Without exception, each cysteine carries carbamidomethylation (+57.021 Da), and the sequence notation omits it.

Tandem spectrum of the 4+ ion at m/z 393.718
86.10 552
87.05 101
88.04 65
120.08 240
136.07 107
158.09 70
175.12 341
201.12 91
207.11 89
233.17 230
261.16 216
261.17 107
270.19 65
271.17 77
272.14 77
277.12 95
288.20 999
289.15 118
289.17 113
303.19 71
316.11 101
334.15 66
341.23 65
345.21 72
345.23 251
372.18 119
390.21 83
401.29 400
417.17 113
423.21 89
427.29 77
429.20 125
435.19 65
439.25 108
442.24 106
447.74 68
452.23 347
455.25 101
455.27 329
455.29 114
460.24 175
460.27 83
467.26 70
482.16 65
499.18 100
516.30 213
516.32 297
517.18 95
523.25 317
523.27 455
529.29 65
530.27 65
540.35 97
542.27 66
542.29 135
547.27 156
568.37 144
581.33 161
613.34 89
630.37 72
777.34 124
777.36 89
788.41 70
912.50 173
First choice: RIANLQTDLSDGLR 99%
Modifications: none; Chemical formula: C65H114N22O23; Calculated monoisotopic mass: 1570.8427 Da; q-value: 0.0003; Protein: Filamin-A (FLNA, P21333); Precursor neutral mass: 1570.843 Da; Residues the ladder does not order: R1-I2, Q6-D8
What each peak is:
- y2, 288.20
- imm L/I, 86.10
- y1, 175.12
- b4, 455.27
- y3, 345.23
- y4, 460.24
- b8, 912.50
- y5, 547.27
- b5, 568.37
- y4-H2O, 442.24
- imm N, 87.05
- b8-H2O^2, 447.74
- b3, 341.23
- y5-NH3, 530.27
- b2, 270.19

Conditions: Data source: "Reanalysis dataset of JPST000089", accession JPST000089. organism=Homo sapiens. Conditions of this sample: strain: TIG-120; material: dermal fibroblast cells. The protein sample was treated with trypsin for digestion. Measured on TripleTOF 5600.